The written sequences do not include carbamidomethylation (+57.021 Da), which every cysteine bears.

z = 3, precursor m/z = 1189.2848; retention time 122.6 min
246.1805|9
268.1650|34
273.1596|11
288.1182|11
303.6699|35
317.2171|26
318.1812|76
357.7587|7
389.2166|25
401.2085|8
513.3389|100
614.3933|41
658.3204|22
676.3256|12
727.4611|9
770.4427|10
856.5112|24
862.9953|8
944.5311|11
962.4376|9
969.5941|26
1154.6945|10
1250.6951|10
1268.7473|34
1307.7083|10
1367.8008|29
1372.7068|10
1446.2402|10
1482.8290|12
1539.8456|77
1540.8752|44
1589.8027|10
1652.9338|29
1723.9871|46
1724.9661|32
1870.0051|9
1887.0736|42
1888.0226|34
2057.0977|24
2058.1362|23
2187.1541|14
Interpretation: GFIATDAFENTNVEGLYALGDVNGKLELTPVAVK, confident
Modified residues: none
Chemical formula: C161H253N39O52
Calculated mass: 3564.8352 Da
Mass error: -0.7 ppm
Share of listed intensity explained: 72%
Residues the ladder does not order: G1-I3, T5-A7, F8-E9, T11-L16, G24-K25, P30-V31, V33-K34
Peak annotations:
ion	m/z
y2	246.1805
int PVA	268.1650
int ATD	288.1182
y3	317.2171
b3	318.1812
b4	389.2166
y5	513.3389
y6	614.3933
b7-H2O	658.3204
b7	676.3256
y7	727.4611
y15²⁺	770.4427
y8	856.5112
y9	969.5941
y11	1154.6945
y24²⁺	1250.6951
y12	1268.7473
y25²⁺	1307.7083
y13	1367.8008
y14	1482.8290
y15	1539.8456
y16	1652.9338
y17	1723.9871
y18-NH3	1870.0051
y18	1887.0736

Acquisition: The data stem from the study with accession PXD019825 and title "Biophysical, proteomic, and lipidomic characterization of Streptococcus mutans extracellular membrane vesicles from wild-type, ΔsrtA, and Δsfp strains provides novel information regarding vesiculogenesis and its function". This one is from Streptococcus mutans serotype C. Sample conditions: material: cytoplasmic membrane; medium: Terleckyj defined medium; genotype: wild type. Enzyme: trypsin. Mass spectrometer used: Q Exactive HF.